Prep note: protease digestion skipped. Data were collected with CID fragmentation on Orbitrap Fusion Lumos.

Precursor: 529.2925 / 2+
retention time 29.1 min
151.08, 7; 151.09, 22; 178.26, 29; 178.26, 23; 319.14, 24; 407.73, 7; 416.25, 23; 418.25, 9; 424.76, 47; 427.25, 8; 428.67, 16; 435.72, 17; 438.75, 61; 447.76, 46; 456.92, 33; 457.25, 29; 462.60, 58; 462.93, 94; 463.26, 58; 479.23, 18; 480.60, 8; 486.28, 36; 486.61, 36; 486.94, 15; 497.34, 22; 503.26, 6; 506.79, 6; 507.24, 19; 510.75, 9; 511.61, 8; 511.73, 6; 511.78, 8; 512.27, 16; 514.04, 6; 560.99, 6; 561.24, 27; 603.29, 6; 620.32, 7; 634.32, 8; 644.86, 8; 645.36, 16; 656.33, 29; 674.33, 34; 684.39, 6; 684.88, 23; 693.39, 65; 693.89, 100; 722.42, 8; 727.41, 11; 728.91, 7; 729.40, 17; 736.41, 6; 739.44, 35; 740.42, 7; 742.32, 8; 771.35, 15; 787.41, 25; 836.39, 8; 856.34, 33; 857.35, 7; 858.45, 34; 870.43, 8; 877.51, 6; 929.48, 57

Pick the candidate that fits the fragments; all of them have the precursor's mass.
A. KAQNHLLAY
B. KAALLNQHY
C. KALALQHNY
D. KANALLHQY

B (KAALLNQHY). Matched ions (b and y): 3 for A, 9 for B, 6 for C and 3 for D.

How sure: confident
Matched peaks:
319.14: y2
561.24: y4
674.33: y5
787.41: y6
858.45: y7
929.48: y8
497.34: b5
739.44: b7
438.75: b8^2
722.42: b7-NH3